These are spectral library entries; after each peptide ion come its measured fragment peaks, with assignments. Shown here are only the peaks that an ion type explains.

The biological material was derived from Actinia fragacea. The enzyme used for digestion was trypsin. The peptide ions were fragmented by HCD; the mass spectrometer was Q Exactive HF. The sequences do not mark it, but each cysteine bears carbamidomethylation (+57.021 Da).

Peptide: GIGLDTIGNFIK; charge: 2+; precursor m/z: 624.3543
120.081/34 "F immonium"
129.103/9 "y1-H2O"
130.087/5 "y1-NH3"
143.118/100 "a2"
147.113/13 "y1"
171.113/33 "b2"
228.135/39 "b3"
260.197/8 "y2"
286.140/6 "GLD internal"
319.141/7 "GNF internal"
407.264/8 "y3"
521.311/4 "y4"
578.330/33 "y5"
615.347/5 "precursor-H2O++"
691.416/16 "y6"
792.461/23 "y7"
889.477/8 "y8-H2O"
907.487/46 "y8"
1020.566/5 "y9"
1077.595/42 "y10"
Certainty: 99%

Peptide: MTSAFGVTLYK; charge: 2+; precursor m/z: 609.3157
104.053/67 "M immonium"
120.081/100 "F immonium"
129.103/66 "y1-H2O"
130.087/27 "y1-NH3"
131.082/9 "SA-CO internal"
136.076/49 "Y immonium"
147.113/47 "y1"
157.098/10 "GV internal"
159.077/12 "SA internal"
171.077/11 "TS-H2O internal"
173.129/23 "VT-CO internal"
189.087/12 "TS internal"
197.129/11 "TL-H2O internal"
201.124/22 "VT internal"
205.101/60 "a2"
215.085/16 "b2-H2O"
215.139/11 "TL internal"
233.096/32 "b2"
240.135/9 "GVT-H2O internal"
258.145/15 "GVT internal"
302.117/26 "b3-H2O"
310.177/24 "y2"
373.153/11 "b4-H2O"
423.260/13 "y3"
524.307/27 "y4"
623.375/7 "y5"
680.397/37 "y6"
827.468/35 "y7"
898.505/17 "y8"
985.535/57 "y9"
1086.584/16 "y10"
Certainty: 99%

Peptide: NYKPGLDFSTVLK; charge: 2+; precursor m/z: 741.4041
120.081/8 "F immonium"
129.103/100 "y1-H2O"
130.087/6 "y1-NH3"
136.076/17 "Y immonium"
147.113/13 "y1"
155.082/4 "PG internal"
201.124/4 "TV internal"
235.108/3 "FS internal"
250.119/56 "a2"
260.197/10 "y2"
278.114/18 "b2"
292.166/10 "YK internal"
350.135/7 "DFS internal"
383.193/8 "PGLD internal"
389.182/9 "b3-NH3"
460.312/3 "y4"
530.261/4 "PGLDF internal"
538.804/4 "y10++"
547.345/4 "y5"
602.851/15 "y11++"
694.413/7 "y6"
809.445/5 "y7"
979.548/7 "y9"
1058.588/5 "y10-H2O"
1076.598/89 "y10"
1105.524/3 "b10-H2O"
1204.703/5 "y11"
1222.616/4 "b11"
Certainty: 99%